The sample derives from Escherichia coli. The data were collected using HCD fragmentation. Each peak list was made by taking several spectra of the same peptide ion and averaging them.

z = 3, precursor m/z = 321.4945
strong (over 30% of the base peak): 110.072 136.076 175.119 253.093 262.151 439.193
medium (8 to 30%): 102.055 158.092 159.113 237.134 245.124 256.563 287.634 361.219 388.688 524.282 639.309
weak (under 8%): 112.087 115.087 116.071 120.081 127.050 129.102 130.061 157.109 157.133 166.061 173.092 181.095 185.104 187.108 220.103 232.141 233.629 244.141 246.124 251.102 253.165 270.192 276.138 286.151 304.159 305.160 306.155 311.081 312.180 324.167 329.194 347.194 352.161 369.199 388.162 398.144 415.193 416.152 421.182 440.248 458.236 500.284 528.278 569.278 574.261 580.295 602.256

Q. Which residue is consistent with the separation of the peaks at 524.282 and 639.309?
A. A difference of 115.027 is observed; it matches aspartate (D), residue mass 115.027.

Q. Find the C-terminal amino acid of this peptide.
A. R = arginine.

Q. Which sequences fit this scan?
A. SVHDYVSR (prob. 0.99)

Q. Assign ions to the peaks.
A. 175.119: y1, 262.151: y2, 361.219: y3, 524.282: y4, 639.309: y5, 388.688: y6^2+, 187.108: b2, 324.167: b3, 439.193: b4, 220.103: b4^2+, 602.256: b5, 157.109: y1-18, 158.092: y1-17, 244.141: y2-18, 245.124: y2-17, 306.155: b3-18, 421.182: b4-18, 159.113: a2, 574.261: a5, 237.134: internal VH, 253.093: internal HD, 352.161: internal VHD, 416.152: internal HDY, 110.072: immonium H, 112.087: immonium R-17, 136.076: immonium Y, 246.124: y2-17 M+1

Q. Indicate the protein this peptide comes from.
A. Bacterioferritin (bfr, P0ABD3), residues 110 to 117.